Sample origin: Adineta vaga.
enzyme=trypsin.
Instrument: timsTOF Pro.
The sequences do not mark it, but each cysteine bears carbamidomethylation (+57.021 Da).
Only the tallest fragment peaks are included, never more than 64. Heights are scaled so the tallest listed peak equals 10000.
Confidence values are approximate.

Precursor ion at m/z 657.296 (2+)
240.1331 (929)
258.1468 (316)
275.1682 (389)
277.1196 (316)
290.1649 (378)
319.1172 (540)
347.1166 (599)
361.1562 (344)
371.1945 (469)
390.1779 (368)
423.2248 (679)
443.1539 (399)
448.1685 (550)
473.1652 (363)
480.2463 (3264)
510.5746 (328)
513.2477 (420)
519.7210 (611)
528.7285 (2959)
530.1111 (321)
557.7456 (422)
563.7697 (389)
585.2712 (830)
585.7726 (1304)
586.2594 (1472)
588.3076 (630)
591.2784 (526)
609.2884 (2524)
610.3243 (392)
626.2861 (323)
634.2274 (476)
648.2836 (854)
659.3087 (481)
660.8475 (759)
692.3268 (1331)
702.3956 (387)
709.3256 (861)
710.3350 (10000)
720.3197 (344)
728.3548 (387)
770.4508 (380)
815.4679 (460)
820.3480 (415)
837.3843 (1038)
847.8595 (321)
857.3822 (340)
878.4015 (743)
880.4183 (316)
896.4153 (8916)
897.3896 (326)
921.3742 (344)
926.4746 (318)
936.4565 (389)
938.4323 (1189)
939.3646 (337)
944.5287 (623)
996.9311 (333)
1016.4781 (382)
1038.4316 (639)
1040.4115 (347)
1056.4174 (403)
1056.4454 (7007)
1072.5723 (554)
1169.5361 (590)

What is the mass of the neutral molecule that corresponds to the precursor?
The neutral mass is 1312.577 Da, from (m/z − 1.00728) × 2.

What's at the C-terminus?
Lysine, written K.

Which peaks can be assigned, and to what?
{"240.1331": "b3-H2O", "258.1468": "b3", "277.1196": "internal-FE", "347.1166": "internal-CW", "361.1562": "internal-SIC", "423.2248": "y3", "448.1685": "internal-CWT", "480.2463": "y4", "519.7210": "y8-H2O(2+)", "528.7285": "y8(2+)", "585.2712": "y9(2+)", "591.2784": "y5-H2O", "609.2884": "y5", "648.2836": "precursor-H2O(2+)", "692.3268": "y6-H2O", "710.3350": "y6", "878.4015": "y7-H2O", "896.4153": "y7", "1038.4316": "b9", "1056.4454": "y8", "1169.5361": "y9"}

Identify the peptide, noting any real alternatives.
GSICWTEGFEK (99%)

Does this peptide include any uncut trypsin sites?
None were missed.

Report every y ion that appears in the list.
y3, y4, y5, y6, y7, y8 and y9.

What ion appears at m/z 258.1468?
m/z 258.1468 corresponds to b3, i.e. the first 3 residues (GSI), charge 1+.